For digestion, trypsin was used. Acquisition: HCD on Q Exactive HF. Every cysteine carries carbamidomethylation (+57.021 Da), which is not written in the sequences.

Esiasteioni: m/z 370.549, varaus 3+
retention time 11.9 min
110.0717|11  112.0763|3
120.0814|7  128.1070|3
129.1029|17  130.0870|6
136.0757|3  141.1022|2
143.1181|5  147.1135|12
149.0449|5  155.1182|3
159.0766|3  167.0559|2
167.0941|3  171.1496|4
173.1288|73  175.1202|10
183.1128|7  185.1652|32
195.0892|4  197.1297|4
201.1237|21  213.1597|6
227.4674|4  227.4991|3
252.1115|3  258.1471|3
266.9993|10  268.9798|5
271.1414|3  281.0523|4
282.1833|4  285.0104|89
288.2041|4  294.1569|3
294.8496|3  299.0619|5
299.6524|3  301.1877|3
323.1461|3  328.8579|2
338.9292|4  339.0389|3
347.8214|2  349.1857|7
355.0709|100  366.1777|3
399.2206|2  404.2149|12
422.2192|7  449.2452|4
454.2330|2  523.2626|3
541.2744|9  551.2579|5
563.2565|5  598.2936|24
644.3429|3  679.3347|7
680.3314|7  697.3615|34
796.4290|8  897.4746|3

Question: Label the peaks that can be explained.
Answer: 147.1135 -> y1 +K, 404.2149 -> y4 +GAE, 541.2744 -> y5 +H, 271.1414 -> y5²⁺, 598.2936 -> y6 +G, 299.6524 -> y6²⁺, 697.3615 -> y7 +V, 349.1857 -> y7²⁺, 796.4290 -> y8 +V, 897.4746 -> y9 +T, 449.2452 -> y9²⁺, 213.1597 -> b2 +IV, 129.1029 -> y1-H2O, 130.0870 -> y1-NH3, 258.1471 -> y2-H2O, 523.2626 -> y5-H2O, 680.3314 -> y7-NH3, 185.1652 -> a2, 252.1115 -> internal GHG, 294.1569 -> internal VGH, 323.1461 -> internal GHGA, 110.0717 -> imm H

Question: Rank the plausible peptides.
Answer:
1. IVTVVGHGAEK - 99%

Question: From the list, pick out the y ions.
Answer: y1, y4, y5, y6, y7, y8 and y9.

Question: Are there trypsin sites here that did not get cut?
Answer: None present.

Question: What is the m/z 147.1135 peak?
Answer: At m/z 147.1135: y1, corresponding to the last residue (K), charge 1+.